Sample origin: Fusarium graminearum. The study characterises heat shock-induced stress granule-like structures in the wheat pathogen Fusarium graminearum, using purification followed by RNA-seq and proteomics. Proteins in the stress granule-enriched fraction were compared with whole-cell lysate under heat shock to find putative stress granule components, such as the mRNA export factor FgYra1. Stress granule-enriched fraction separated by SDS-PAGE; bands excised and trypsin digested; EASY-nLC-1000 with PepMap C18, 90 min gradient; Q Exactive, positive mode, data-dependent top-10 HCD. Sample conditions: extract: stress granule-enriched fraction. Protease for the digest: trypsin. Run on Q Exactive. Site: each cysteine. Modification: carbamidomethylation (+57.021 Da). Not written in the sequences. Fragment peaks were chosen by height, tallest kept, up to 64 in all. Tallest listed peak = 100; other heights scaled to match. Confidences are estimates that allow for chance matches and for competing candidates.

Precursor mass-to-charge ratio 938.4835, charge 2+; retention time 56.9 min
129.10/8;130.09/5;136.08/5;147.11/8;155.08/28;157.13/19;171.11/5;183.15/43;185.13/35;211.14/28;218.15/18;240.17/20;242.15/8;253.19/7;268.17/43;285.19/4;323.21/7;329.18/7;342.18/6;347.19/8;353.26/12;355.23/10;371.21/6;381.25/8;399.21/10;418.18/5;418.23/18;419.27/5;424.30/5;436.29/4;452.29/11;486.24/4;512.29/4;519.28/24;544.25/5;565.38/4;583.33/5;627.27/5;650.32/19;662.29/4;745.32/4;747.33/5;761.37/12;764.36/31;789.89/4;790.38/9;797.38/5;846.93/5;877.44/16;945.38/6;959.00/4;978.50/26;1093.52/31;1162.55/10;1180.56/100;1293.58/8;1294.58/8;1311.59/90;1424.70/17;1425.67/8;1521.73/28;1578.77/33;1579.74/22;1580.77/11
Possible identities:
  LAIGPIMSDTINMTAEAK, probability 0.99
PTMs: none | Bond coverage: 16 of 17 | Species: Gibberella zeae
Assignments: 129.10 is y1-18, 130.09 is y1-17, 147.11 is y1, 155.08 is int(GP), 157.13 is a2, 171.11 is int(IG), 183.15 is int(PI-28), 185.13 is b2, 211.14 is int(PI), 218.15 is y2, 242.15 is int(AIG), 268.17 is int(IGP), 329.18 is y3-18, 342.18 is int(PIM), 347.19 is y3, 355.23 is b4, 381.25 is int(IGPI), 399.21 is int(GPIM), 418.18 is int(NMTA), 418.23 is y4, 424.30 is a5, 452.29 is b5, 519.28 is y5, 544.25 is int(PIMSD), 565.38 is b6, 650.32 is y6, 747.33 is y7-17, 761.37 is y14^2, 764.36 is y7, 789.89 is y15^2, 877.44 is y8, 978.50 is y9, 1093.52 is y10, 1162.55 is y11-18, 1180.56 is y11, 1293.58 is y12-18, 1294.58 is y12-17, 1311.59 is y12, 1521.73 is y14, 1578.77 is y15